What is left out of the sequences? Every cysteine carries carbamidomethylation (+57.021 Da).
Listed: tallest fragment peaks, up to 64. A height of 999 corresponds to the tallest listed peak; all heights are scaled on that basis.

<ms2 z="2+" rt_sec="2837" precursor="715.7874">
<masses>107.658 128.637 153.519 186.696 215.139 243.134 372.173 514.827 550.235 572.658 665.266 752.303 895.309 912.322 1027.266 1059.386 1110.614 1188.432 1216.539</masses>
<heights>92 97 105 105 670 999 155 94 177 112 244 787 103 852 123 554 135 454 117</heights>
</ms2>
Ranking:
#1 IEEFCSDCQSR (confidence 0.99)
PTMs: only the fixed ones | Elemental formula: C56H87N17O23S2 | Calculated mass: 1429.5602 Da | Precursor error: +0.0 ppm | Explained intensity: 84% | Bonds covered: 6 of 10 | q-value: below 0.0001 | Taxon: Bacillus subtilis | Order not fixed by the main ion series: I1-E2, C8-R11
Marked peaks: 215.139 a2, 243.134 b2, 372.173 b3, 550.235 y4, 665.266 y5, 752.303 y6, 895.309 y7-NH3, 912.322 y7, 1059.386 y8, 1188.432 y9

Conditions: Species in the dataset: Escherichia coli and Bacillus subtilis subsp. subtilis 6051-HGW. Recorded for this sample: strain: ATCC 6051; material: cells; medium: Bacillus minimal medium with glucose; treatment: glucose-2-13C labeling; dose: 0% 13C2 glucose (natural abundance). Peptides were produced with trypsin as the protease. The fragmentation method was HCD, and the measurements were made on Q Exactive Plus.